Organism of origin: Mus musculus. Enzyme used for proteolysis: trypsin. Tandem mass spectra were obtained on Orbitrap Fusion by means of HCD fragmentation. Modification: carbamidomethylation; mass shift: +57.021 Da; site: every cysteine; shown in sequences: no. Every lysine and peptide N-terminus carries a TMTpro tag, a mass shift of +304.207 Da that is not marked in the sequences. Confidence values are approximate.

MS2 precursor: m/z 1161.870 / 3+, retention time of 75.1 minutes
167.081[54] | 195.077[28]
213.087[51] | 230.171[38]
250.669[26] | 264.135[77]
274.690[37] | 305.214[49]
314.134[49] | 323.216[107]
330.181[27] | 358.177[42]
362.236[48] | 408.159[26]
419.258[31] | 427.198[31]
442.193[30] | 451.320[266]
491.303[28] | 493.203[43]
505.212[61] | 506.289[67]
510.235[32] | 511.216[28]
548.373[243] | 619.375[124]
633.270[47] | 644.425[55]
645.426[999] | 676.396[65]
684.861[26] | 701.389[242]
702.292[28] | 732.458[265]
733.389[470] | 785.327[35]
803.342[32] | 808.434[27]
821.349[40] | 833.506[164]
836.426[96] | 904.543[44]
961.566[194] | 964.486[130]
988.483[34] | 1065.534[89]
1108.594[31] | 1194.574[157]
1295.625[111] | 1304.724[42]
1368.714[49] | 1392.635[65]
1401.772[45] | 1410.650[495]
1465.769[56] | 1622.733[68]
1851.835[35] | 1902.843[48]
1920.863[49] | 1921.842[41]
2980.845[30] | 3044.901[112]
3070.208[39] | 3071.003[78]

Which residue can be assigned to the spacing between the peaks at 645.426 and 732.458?
The interval measures 87.032 and matches serine (S), residue mass 87.032.

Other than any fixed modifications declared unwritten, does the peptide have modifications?
Yes. To be listed: phosphorylation on S16 and oxidation on M20.

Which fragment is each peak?
y1 +K: 451.320
y2 +P: 548.373
y2 2+: 274.690
y3 +P: 645.426
y3 2+: 323.216
y4 +S: 732.458
y5 +T: 833.506
y6 +A: 904.543
y7 +G: 961.566
y8 +M(+15.99): 1108.594
y10 +PY: 1368.714
y10 2+: 684.861
y11 +P: 1465.769
y11 2+: 733.389
b1 +G: 362.236
b2 +G: 419.258
b3 +S: 506.289
b4 +L: 619.375
b5 +G: 676.396
b6 +C: 836.426
b7 +Q: 964.486
b8 +T: 1065.534
b9 +E: 1194.574
b10 +T: 1295.625
b11 +D: 1410.650
b13 +PD: 1622.733
b15 +TQ: 1851.835
y10-CH4SO: 1304.724
y11-CH4SO: 1401.772
y11-CH4SO 2+: 701.389
b11-H2O: 1392.635
b16-H3PO4: 1920.863
a6: 808.434
int DP: 213.087
int TDP: 314.134
int PPY: 358.177
int PYM(+15.99): 408.159
int PDTQ: 442.193
int PPYM(+15.99): 505.212
int PPYM(+15.99)GA: 633.270
tag ion: 305.214

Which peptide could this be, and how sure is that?
GGSLGCQTETDPDTQS(+79.97)PPYM(+15.99)GATSPPK
How sure: fairly high